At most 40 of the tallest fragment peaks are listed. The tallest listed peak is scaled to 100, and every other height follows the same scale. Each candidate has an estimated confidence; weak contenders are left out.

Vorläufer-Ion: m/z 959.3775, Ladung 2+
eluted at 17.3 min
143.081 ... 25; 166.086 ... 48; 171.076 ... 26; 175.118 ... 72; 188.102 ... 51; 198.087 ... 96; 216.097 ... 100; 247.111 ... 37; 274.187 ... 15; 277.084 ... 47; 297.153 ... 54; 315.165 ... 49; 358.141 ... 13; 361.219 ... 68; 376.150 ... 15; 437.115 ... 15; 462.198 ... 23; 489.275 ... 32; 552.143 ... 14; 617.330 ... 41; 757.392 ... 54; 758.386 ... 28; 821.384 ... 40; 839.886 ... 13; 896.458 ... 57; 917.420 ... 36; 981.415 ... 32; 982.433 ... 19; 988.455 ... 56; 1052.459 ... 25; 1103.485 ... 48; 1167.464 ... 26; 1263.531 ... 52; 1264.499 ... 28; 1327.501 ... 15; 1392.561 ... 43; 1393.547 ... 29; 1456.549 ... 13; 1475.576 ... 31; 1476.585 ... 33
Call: NTVM(ox)EC(cam)DAC(cam)GM(ox)QQSVR
Assignment confidence: firm
Chemical formula: C71H120N24O30S4
Mass error: -4.2 ppm
Share of listed intensity explained: 74%
Protein: Cartilage oligomeric matrix protein (COMP, P49747)
Residues: 64-79
Residues the ladder does not order: N1-T2, G10-M11
Annotated peaks:
175.118: y1
188.102: a2
198.087: b2-H2O
216.097: b2
247.111: int(VM(ox))
274.187: y2
277.084: int(M(ox)E)
297.153: b3-H2O
315.165: b3
358.141: int(VM(ox)E-H2O)
361.219: y3
376.150: int(VM(ox)E)
437.115: int(M(ox)EC(cam))
462.198: b4
489.275: y4
552.143: int(M(ox)EC(cam)D)
617.330: y5
757.392: y7-CH4SO
821.384: y7
917.420: y8-CH4SO
981.415: y8
988.455: y9-CH4SO
1052.459: y9
1103.485: y10-CH4SO
1167.464: y10
1327.501: y11
1392.561: y12-CH4SO
1456.549: y12

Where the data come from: Sample from Homo sapiens. Dupuytren's disease tissue (cord and nodule) and normal palmar fascia from surgical patients were cultured as explants with heavy lysine labelling, and tissue extracts were analysed by label-free proteomics to compare matrisomal protein composition. Tissue was processed with or without a chondroitinase ABC pretreatment step before sequential guanidine and RapiGest extraction. Sample conditions: material: normal palmar fascia explant tissue; clinical group: normal (carpal tunnel surgery control). The proteins were cleaved with trypsin. The mass spectrometer used for acquisition was Q Exactive.